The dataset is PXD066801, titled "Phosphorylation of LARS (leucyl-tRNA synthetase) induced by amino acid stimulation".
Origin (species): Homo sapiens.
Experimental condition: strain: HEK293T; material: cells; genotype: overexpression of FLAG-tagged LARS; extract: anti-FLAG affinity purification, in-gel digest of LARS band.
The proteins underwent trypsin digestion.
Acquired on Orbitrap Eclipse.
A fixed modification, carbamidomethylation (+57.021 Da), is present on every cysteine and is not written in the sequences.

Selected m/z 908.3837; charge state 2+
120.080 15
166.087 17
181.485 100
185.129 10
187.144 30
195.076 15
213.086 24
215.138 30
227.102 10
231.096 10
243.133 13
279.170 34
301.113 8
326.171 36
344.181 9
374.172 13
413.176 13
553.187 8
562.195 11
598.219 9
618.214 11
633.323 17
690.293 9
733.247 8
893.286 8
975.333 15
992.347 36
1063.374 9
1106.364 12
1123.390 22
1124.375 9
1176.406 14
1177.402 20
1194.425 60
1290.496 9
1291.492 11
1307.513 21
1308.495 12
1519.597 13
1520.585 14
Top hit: GENGMEDCVMALETLF (confidence 0.99)
Intensity explained: 68%; Bond coverage: 10 of 15; From protein: Isoleucine--tRNA ligase, cytoplasmic (IARS1, P41252); Protein positions: 744-759; Protein's organism: Homo sapiens; Order not shown by the fragments: G1-N3, G4-E6, E13-T14
Peak labels: {"imm F": 120.080, "y1": 166.087, "int(AL)": 185.129, "int(TL-28)": 187.144, "int(ET-18)": 213.086, "int(TL)": 215.138, "int(ET)": 231.096, "int(LE)": 243.133, "y2": 279.170, "b3": 301.113, "int(LET-18)": 326.171, "int(LET)": 344.181, "b6": 618.214, "b7": 733.247, "b8": 893.286, "b9-17": 975.333, "b9": 992.347, "b10-17": 1106.364, "b10": 1123.390, "b11-18": 1176.406, "b11-17": 1177.402, "b11": 1194.425, "b12-17": 1290.496, "b12-17 M+1": 1291.492, "b12": 1307.513, "b14-18": 1519.597, "b14-17": 1520.585}